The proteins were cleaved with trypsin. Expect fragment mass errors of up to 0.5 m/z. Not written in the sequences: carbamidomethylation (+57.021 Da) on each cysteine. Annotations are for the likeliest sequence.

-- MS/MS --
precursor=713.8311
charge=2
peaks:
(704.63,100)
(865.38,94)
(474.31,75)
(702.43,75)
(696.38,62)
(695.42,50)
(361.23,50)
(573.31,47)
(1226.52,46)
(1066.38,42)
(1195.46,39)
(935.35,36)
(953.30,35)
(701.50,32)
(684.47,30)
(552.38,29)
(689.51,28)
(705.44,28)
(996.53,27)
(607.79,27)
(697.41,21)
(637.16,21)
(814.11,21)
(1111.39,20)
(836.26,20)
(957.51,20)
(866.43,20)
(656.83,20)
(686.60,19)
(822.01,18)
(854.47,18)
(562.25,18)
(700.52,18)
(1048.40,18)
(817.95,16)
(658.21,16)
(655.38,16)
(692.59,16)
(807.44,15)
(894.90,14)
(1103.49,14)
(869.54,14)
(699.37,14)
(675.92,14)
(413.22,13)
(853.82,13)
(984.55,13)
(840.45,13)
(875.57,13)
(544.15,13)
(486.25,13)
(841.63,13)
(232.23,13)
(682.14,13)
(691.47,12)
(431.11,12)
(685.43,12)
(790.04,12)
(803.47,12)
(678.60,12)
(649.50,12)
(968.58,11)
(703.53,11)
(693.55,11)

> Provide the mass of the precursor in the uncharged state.
By the relation M = (m/z − 1.00728) × 2, M is 1425.648 Da.

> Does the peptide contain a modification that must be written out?
The answer is no.

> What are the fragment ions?
232.23 → y2
361.23 → y3
413.22 → b4-H2O
431.11 → b4
474.31 → y4
544.15 → b5-H2O
562.25 → b5
573.31 → y5
702.43 → y6
703.53 → y6 isotope
704.63 → parent-H2O 2+
836.26 → b7-H2O
854.47 → b7
865.38 → y7
866.43 → y7 isotope
935.35 → b8-H2O
953.30 → b8
996.53 → y8
1048.40 → b9-H2O
1066.38 → b9
1111.39 → y9
1195.46 → b10
1226.52 → y10

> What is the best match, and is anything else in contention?
SLDDMYEVLEGR (prob. 99%)

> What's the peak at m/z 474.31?
m/z 474.31 = y4; the last 4 residues (LEGR), charge 1+.

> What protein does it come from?
Choline/carnitine acyltransferase domain-containing protein (A0A8W8LL59), residues 649 to 660 (other genes whose proteins hold it: 1).